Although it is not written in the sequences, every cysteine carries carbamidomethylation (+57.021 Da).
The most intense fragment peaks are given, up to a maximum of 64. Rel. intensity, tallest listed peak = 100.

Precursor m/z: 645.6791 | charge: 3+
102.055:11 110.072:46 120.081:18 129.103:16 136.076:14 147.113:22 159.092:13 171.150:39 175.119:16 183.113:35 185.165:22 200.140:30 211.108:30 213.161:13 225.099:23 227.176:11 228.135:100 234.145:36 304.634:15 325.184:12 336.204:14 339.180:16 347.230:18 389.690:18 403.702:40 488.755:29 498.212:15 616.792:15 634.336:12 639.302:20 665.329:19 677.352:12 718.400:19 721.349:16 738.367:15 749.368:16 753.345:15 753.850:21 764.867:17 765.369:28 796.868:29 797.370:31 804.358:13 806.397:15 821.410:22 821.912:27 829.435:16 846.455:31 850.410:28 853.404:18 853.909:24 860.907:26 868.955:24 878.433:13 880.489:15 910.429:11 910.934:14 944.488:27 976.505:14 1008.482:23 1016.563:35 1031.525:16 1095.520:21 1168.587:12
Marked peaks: 147.11: y(1); 234.15: y(2); 347.23: y(3); 718.40: y(6); 846.46: y(7); 1016.56: y(9); 868.96: y(15)^2; 336.20: b(3); 677.35: b(6); 339.18: b(6)^2; 806.40: b(7); 403.70: b(7)^2; 976.51: b(9); 488.76: b(9)^2; 738.37: b(13)^2; 129.10: y(1)-H2O; 829.44: y(7)-NH3; 665.33: b(12)-NH3^2; 171.15: a(2); 102.06: imm. E; 110.07: imm. H; 120.08: imm. F
ID: VVHGFHELGIQEEILSK
Probability correct: 90%
Next best: n/a
Mods: none
Calculated monoisotopic mass: 1934.0262 Da
Mass error: -5.5 ppm
Backbone bonds with an ion: 12 of 16
From protein: UDP-glucose ceramide glucosyltransferase-like 1 (UGGT2, A0A8V0XQS7)
Residues: 449-465
Protein's organism: Gallus gallus
Order not shown by the fragments: G4-H6

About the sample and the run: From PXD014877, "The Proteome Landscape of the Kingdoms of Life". Sample details: organism: Gallus gallus; fraction: high-pH fraction 7. The proteins were cleaved with trypsin. The instrument in this experiment was Q Exactive; ions were fragmented by HCD.